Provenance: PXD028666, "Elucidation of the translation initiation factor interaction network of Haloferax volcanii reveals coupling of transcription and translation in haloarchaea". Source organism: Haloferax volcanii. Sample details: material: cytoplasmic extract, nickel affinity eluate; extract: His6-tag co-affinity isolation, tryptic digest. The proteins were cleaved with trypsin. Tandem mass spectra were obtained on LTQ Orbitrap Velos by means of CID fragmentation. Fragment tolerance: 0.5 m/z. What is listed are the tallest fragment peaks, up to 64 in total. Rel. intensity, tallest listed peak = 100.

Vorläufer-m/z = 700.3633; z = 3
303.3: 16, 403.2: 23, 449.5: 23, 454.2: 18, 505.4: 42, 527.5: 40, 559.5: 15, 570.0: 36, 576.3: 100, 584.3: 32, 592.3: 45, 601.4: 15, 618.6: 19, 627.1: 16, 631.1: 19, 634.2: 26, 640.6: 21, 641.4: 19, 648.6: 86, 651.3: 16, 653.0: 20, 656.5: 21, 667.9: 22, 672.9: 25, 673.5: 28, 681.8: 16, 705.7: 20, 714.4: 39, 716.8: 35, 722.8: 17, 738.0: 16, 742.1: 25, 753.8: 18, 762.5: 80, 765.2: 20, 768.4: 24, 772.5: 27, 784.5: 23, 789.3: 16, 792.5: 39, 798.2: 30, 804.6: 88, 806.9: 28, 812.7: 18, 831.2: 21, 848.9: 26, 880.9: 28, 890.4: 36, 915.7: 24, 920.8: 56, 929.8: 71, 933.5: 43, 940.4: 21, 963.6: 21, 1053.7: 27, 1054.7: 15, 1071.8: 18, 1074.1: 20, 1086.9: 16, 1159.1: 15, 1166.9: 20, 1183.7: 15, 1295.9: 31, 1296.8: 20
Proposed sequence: LQVYHPSDLLELDATTQR
Probability: 99%
Chemical formula: C92H147N25O31; Calculated monoisotopic mass: 2098.0695 Da; Intensity explained: 47%; Cleavages seen: 10 of 17; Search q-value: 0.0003; Protein: DNA mismatch repair protein MutS (mutS, A0A8T5CHU7); Species: Haloferax volcanii; Order not fixed by the main ion series: L1-Q2, V3-P6, S7-D8, L12-D13, Q17-R18
Fragment assignments:
mz,ion
303.3,y2
505.4,y4
527.5,b9++
559.5,y5-NH3
576.3,y5
584.3,b10++
648.6,b11++
673.5,y6-H2O
681.8,y12++
762.5,b13++
798.2,b14++
804.6,y7
848.9,b15++
915.7,y8-H2O
929.8,y16++
933.5,y8
940.4,b8
1053.7,b9
1054.7,b9 iso1
1166.9,b10
1295.9,b11
1296.8,b11 iso1